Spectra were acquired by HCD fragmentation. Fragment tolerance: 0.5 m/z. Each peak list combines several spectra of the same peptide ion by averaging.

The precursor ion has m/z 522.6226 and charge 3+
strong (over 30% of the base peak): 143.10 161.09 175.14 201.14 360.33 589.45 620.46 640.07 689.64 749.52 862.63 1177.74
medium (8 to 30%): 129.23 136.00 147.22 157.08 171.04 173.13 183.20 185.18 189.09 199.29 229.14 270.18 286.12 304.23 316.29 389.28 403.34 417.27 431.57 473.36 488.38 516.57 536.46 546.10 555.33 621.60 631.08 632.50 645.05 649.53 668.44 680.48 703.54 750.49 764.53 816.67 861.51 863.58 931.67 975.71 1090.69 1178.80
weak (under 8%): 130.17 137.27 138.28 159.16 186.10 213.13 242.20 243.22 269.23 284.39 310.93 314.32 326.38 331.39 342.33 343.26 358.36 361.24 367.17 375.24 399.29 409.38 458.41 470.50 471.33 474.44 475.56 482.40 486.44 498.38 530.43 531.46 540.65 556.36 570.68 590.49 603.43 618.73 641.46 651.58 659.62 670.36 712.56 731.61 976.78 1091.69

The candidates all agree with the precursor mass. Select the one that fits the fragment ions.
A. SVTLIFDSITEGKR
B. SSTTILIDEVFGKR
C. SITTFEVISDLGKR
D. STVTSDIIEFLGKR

STVTSDIIEFLGKR, listed as D.

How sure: 99%
Fragment annotation:
y1	175.14
y3	360.33
y4	473.36
y5	620.46
y6	749.52
y7	862.63
y8	975.71
y8(2+)	488.38
y9	1090.69
y9(2+)	546.10
y10	1177.74
y10(2+)	589.45
y11(2+)	640.07
y12(2+)	689.64
b2	189.09
b4	389.28
b8(2+)	409.38
b12(2+)	632.50
y1-H2O	157.08
y3-H2O	342.33
y5-NH3	603.43
y11-H2O(2+)	631.08
y12-H2O(2+)	680.48
b3-H2O	270.18
a2	161.09
y4 13C	474.44
y5 13C	621.60
y6 13C	750.49
y7 13C	863.58
y8 13C	976.78
y9 13C	1091.69
y10 13C	1178.80